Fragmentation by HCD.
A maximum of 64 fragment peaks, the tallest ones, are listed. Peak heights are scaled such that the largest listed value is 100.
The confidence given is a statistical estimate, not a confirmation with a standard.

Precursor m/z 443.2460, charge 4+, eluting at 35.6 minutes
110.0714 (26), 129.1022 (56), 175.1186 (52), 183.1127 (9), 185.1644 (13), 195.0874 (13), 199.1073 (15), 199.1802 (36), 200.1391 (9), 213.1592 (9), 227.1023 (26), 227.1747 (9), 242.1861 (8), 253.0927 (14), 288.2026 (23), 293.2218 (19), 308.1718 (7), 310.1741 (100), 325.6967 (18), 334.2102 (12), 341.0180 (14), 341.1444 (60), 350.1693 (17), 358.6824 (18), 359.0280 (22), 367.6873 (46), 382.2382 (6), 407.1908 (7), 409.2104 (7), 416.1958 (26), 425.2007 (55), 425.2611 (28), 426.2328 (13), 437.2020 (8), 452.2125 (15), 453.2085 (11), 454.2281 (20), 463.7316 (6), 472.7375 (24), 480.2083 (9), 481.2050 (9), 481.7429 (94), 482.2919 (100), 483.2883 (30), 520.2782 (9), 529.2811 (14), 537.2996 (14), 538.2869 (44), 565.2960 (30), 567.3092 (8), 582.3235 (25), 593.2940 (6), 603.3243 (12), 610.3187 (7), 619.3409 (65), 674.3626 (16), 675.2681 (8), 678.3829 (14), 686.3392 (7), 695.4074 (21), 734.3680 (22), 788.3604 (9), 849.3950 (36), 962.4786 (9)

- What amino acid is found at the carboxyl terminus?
  Residue: arginine (R).

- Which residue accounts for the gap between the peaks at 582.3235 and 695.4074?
  For a gap of 113.0839, the match is leucine or isoleucine (L/I), with residue mass 113.0841.

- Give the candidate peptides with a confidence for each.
  LKPENILLDDHGHIR (secure, 99%)

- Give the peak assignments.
  y5++ at 310.1741, y8++ at 481.7429, y5 at 619.3409, int(PEN) at 341.1444, y7++ at 425.2007, y1 at 175.1186, y6++ at 367.6873, y9++ at 538.2869, int(IL-CO) at 199.1802, y7 at 849.3950, b5-NH3 at 565.2960, y3 at 425.2611, int(PE) at 227.1023, imm. H at 110.0714, y7-H2O++ at 416.1958, b5 at 582.3235, y8-H2O++ at 472.7375, y2 at 288.2026, y6 at 734.3680, b6 at 695.4074, int(PENI) at 454.2281, y6-H2O++ at 358.6824, int(PE-CO) at 199.1073, int(DH) at 253.0927, b6-NH3 at 678.3829, y9-H2O++ at 529.2811, int(HG) at 195.0874, int(IL) at 227.1747, int(LDDH) at 481.2050, y8 at 962.4786, b2 at 242.1861, b10-H2O++ at 567.3092, int(GHI) at 308.1718

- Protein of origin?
  G protein-coupled receptor kinase 6 (GRK6, P43250), residues 312 to 326.

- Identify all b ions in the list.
  b2, b5 and b6.